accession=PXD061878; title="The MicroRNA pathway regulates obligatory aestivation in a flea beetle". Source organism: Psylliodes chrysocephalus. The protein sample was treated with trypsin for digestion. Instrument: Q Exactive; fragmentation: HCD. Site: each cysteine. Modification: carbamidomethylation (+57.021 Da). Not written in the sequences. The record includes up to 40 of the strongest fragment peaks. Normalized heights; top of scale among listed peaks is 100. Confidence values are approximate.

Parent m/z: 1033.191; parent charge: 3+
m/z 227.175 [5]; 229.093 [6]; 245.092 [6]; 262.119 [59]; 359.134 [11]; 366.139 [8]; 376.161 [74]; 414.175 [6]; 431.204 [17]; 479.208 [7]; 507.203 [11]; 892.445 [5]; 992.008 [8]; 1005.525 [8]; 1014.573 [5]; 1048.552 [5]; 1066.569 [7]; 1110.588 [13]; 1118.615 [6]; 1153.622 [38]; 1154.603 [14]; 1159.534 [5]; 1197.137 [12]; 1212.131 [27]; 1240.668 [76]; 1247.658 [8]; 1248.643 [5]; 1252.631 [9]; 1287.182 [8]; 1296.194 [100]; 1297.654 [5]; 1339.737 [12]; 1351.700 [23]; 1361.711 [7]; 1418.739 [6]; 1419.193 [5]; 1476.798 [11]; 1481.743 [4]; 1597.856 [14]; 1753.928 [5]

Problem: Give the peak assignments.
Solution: 1296.194: y22²⁺; 1240.668: y10; 376.161: b3; 262.119: b2; 1153.622: y19²⁺; 1339.737: y11; 1197.137: y20²⁺; 1476.798: y12; 359.134: b3-NH3; 507.203: b4; 992.008: y16²⁺; 1287.182: y22-H2O²⁺; 1247.658: y21²⁺; 1361.711: y23²⁺; 479.208: a4; 229.093: int(NN); 245.092: b2-NH3; 1418.739: y24²⁺; 1048.552: y17²⁺; 227.175: int(LL); 1014.573: y8

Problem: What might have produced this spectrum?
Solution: FNNMPTSPLLTQNYHVPENWLVEVVR
Certainty: very strong

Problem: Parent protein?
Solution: UDP-glucose:glycoprotein glucosyltransferase (PSYICH_LOCUS4125, A0A9P0GAM0), residues 1024 to 1049.

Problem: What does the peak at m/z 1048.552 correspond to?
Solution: At m/z 1048.552 the ion is y17²⁺, which denotes the last 17 residues (LTQNYHVPENWLVEVVR), charge 2+.